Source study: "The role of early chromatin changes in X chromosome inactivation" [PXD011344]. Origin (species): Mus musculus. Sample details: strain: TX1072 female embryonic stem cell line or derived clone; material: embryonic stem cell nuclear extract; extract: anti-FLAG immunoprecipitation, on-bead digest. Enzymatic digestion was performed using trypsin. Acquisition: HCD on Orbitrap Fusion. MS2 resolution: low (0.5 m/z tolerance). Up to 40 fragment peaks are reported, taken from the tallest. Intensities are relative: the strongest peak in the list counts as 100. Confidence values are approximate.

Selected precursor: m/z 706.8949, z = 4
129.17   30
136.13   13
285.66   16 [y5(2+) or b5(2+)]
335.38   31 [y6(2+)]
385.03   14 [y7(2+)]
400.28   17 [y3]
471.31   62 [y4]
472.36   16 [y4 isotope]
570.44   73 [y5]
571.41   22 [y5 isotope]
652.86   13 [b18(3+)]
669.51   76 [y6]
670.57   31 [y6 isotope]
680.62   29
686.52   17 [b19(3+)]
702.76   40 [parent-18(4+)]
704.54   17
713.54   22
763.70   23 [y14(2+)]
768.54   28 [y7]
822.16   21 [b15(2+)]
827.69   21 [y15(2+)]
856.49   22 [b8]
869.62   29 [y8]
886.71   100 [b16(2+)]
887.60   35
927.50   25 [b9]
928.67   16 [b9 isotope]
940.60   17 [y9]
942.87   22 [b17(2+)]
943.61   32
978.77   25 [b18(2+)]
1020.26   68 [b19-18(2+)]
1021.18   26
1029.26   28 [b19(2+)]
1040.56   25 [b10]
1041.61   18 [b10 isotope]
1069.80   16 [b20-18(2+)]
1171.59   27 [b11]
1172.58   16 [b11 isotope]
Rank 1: SILRVDGDALMKDVEEIATVVVAKPR - near certain
Mass error: -0.8 ppm
Explained intensity: 83%
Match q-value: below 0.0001
Source protein: Protein LLP homolog (Llph, Q9D945)
Position in protein: 31-56
Stretches of unproven order: S1-D8, D13-E15, K24-R26